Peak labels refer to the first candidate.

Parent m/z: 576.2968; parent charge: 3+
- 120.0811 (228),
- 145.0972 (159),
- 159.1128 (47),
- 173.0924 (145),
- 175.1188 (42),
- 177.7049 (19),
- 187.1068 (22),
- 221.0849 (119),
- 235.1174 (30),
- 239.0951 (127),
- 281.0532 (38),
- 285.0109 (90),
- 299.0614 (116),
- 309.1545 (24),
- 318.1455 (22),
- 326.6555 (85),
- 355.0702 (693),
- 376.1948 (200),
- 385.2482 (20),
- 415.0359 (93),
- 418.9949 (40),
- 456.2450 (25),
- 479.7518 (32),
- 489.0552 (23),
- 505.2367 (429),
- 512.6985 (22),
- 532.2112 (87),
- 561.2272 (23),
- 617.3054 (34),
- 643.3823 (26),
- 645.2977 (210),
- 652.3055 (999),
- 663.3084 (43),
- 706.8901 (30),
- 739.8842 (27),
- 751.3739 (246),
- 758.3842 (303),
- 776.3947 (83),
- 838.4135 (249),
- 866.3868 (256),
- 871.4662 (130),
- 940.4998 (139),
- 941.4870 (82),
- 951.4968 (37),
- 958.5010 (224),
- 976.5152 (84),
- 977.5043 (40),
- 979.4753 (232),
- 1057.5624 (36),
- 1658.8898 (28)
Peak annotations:
  175.1188 y1 +R
  376.1948 y3 +NS
  505.2367 y4 +E
  652.3055 y5 +F
  326.6555 y5++
  751.3739 y6 +V
  838.4135 y7 +S
  951.4968 y8 +L
  663.3084 b6
  776.3947 b7 +L
  976.5152 b9 +LS
  318.1455 y5-NH3++
  532.2112 b5-H2O
  645.2977 b6-H2O
  758.3842 b7-H2O
  871.4662 b8-H2O
  958.5010 b9-H2O
  479.7518 b9-H2O++
  1057.5624 b10-H2O
  159.1128 int(SV-CO)
  187.1068 int(SV)
  235.1174 int(PH)
  120.0811 imm(F)
ID: EGEPHLLLSVFENSR, 99%
Mods: none
Elemental formula: C76H119N21O25
Cleavages seen: 8 of 14
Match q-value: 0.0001
Protein's organism: Trichoplusia ni
Measured neutral mass: 1725.869 Da

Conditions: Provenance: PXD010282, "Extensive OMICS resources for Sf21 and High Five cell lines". The study covers Spodoptera frugiperda and Trichoplusia ni. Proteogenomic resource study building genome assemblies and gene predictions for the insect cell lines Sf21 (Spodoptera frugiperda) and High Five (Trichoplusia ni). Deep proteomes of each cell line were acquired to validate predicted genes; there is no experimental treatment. Cleaved with trypsin. Fragment m/z values are singly charged equivalents where a charge could be assigned, and as recorded otherwise.